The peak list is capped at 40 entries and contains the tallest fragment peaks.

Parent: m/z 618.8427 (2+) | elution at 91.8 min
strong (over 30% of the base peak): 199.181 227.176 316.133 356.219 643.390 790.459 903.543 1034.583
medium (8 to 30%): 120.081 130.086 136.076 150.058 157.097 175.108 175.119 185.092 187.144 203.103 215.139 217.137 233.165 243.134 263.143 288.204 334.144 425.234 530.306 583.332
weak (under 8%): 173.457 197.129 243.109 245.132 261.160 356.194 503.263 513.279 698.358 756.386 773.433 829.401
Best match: TTMIFINQIR
How sure: 99%
Modified residues: none | Monoisotopic mass: 1235.6696 Da | Share of listed intensity explained: 58% | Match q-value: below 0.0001 | Protein match: Protein RecA (recA, Q8RFY0) | Position in protein: 201-210 | Taxon: Fusobacterium nucleatum | Measured neutral mass: 1235.671 Da | Residues the ladder does not order: N7-Q8
Fragment matches:
y1	175.119
y2	288.204
y4	530.306
y5	643.390
y6	790.459
y7	903.543
y8	1034.583
b2	203.103
b3	334.144
y4-NH3	513.279
y6-NH3	773.433
b2-H2O	185.092
b3-H2O	316.133
a2	175.108
int MI-CO	217.137
int IF-CO	233.165
int NQ	243.109
int MI	245.132
int IF	261.160
int INQ	356.194
int FINQ	503.263
F immonium	120.081

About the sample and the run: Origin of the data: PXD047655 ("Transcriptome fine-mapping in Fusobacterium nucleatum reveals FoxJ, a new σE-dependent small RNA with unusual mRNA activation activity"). Organism(s): Fusobacterium nucleatum subsp. nucleatum ATCC 23726. Experimental condition: strain: ATCC 23726; material: cells; genome: NZ_CP028109.1. Enzymatic digestion was performed using trypsin. Instrument = Orbitrap Fusion; fragmentation = HCD.